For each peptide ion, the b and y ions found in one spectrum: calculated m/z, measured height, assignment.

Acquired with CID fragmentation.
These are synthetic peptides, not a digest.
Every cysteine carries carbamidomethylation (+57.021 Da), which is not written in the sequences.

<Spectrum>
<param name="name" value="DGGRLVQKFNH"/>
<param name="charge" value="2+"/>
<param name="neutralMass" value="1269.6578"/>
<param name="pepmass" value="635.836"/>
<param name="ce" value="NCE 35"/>
<mz>270.120 386.178 417.188 427.746 499.262 501.280 521.301 545.283 549.812 558.301 578.323 598.331 673.342 726.389 772.410 854.484 885.494 1001.553 1098.617 1115.596</mz>
<h>5.0 3.0 6.0 1.0 2.0 12.0 4.0 6.0 5.0 18.0 100.0 11.0 3.0 12.0 2.0 17.0 3.0 14.0 2.0 19.0</h>
<annotation>"y(2)+" "b(4)+" "y(3)+" "b(8)++" "b(5)+" "b(9)++" "y(8)++" "y(4)+" "y(9)++" "b(10)++" "y(10)++" "b(6)+" "y(5)+" "b(7)+" "y(6)+" "b(8)+" "y(7)+" "b(9)+" "y(9)+" "b(10)+"</annotation>
</Spectrum>

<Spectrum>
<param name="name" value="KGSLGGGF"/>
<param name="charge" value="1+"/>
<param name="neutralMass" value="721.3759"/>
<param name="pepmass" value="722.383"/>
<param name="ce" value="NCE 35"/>
<mz>223.108 273.156 280.129 337.151 386.240 443.261 450.235 500.283 537.267 557.304 594.288</mz>
<h>12.0 7.0 13.0 52.0 87.0 24.0 49.0 49.0 24.0 100.0 66.0</h>
<annotation>"y(2)+" "b(3)+" "y(3)+" "y(4)+" "b(4)+" "b(5)+" "y(5)+" "b(6)+" "y(6)+" "b(7)+" "y(7)+"</annotation>
</Spectrum>

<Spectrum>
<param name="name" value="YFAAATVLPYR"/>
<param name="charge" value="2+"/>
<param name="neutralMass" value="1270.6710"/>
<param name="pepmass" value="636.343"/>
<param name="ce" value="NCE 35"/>
<mz>311.139 338.182 382.176 435.235 453.213 481.277 524.250 548.319 554.811 625.298 647.388 724.366 748.435 819.472 837.451 890.509 961.547 1097.567</mz>
<h>17.0 1.0 19.0 73.0 14.0 3.0 22.0 100.0 2.0 8.0 30.0 26.0 57.0 66.0 23.0 21.0 35.0 2.0</h>
<annotation>"b(2)+" "y(2)+" "b(3)+" "y(3)+" "b(4)+" "y(9)++" "b(5)+" "y(4)+" "y(10)++" "b(6)+" "y(5)+" "b(7)+" "y(6)+" "y(7)+" "b(8)+" "y(8)+" "y(9)+" "b(10)+"</annotation>
</Spectrum>